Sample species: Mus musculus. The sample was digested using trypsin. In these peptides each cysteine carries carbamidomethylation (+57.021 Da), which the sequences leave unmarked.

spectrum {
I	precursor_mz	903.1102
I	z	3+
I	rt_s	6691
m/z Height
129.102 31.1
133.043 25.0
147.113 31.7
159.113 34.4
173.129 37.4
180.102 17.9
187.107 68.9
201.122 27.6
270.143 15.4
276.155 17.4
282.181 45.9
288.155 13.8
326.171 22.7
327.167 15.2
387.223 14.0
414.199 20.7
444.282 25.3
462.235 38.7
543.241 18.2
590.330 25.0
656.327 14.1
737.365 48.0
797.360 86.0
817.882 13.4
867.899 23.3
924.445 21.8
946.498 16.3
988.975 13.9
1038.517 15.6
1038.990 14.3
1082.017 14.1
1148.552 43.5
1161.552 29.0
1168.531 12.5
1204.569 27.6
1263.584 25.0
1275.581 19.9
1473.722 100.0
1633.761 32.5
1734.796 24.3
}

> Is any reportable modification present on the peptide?
None to report.

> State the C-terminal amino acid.
K = lysine.

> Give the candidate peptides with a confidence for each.
VSISGTSVELTCPLDSDENLKWEK 0.99

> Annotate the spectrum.
129.10: y1-H2O; 133.04: Imm-C(cam); 147.11: y1; 159.11: a2; 173.13: internal SI-CO; 187.11: b2; 201.12: internal SI; 270.14: internal SIS-H2O; 276.16: y2; 282.18: b3-H2O; 288.16: internal SIS; 326.17: internal PLD; 387.22: b4; 462.24: y3; 590.33: y4; 737.37: y12++; 867.90: y14++; 924.45: y15++; 946.50: y7; 988.98: y16++; 1082.02: y18++; 1148.55: y9; 1204.57: y21++; 1263.58: y10; 1473.72: y12; 1633.76: y13; 1734.80: y14

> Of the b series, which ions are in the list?
b2 and b4.

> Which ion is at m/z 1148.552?
mz=1148.552; ion=y9; description=the last 9 residues (SDENLKWEK), charge 1+

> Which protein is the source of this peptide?
T-cell surface glycoprotein CD3 epsilon chain (Cd3e, P22646), residues 31 to 54.

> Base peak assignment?
The m/z 1473.722 peak is y12, meaning the last 12 residues (PLDSDENLKWEK), charge 1+.